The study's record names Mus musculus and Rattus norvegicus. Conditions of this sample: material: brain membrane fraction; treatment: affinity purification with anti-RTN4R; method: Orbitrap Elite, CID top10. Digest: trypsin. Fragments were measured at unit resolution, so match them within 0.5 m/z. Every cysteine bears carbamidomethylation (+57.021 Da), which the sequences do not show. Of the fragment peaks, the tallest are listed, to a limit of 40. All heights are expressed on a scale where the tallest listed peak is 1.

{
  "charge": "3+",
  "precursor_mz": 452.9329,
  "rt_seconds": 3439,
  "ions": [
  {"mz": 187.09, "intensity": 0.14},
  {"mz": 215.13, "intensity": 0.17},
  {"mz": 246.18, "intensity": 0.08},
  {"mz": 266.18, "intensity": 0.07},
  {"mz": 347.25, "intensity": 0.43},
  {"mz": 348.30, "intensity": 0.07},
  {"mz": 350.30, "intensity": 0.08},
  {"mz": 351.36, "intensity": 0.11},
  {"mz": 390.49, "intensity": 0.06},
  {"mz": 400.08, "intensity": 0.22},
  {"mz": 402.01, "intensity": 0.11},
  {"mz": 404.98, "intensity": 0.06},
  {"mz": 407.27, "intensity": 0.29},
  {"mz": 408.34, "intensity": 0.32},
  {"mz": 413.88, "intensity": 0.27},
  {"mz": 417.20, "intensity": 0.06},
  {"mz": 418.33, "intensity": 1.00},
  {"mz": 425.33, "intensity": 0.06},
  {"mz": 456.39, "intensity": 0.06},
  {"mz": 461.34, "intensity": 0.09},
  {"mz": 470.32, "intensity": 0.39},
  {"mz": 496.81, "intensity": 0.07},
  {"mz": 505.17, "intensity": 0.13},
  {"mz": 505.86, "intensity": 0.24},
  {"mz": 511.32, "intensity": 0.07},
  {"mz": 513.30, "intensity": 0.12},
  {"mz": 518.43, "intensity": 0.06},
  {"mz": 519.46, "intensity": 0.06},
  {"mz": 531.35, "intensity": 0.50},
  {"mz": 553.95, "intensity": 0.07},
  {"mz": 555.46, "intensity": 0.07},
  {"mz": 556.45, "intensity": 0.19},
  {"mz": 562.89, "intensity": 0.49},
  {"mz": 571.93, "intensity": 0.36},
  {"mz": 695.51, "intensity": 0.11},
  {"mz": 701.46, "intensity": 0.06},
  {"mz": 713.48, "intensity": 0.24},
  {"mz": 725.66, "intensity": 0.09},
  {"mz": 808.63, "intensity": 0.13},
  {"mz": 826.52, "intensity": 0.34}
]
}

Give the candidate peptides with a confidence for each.
TLSGPVTGLLATAR, 99%

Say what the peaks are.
[(246.18, "y2+"), (347.25, "y3+"), (418.33, "y4+"), (531.35, "y5+"), (266.18, "y5++"), (701.46, "y7+"), (351.36, "y7++"), (402.01, "y8++"), (571.93, "y12++"), (215.13, "b2+"), (456.39, "b5+"), (555.46, "b6+"), (713.48, "b8+"), (826.52, "b9+"), (413.88, "b9++"), (470.32, "b10++"), (505.86, "b11++"), (556.45, "b12++"), (513.30, "y5-H2O+"), (519.46, "y11-H2O++"), (562.89, "y12-H2O++"), (695.51, "b8-H2O+"), (404.98, "b9-H2O++"), (461.34, "b10-H2O++"), (496.81, "b11-H2O++"), (187.09, "a2+")]

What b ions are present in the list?
b2, b5, b6, b8, b9, b10, b11 and b12.

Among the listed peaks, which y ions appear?
y2, y3, y4, y5, y7, y8 and y12.

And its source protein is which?
Caskin-1 (Caskin1, Q6P9K8, Mus musculus), residues 1067 to 1080; it is shared, with other genes numbering 1.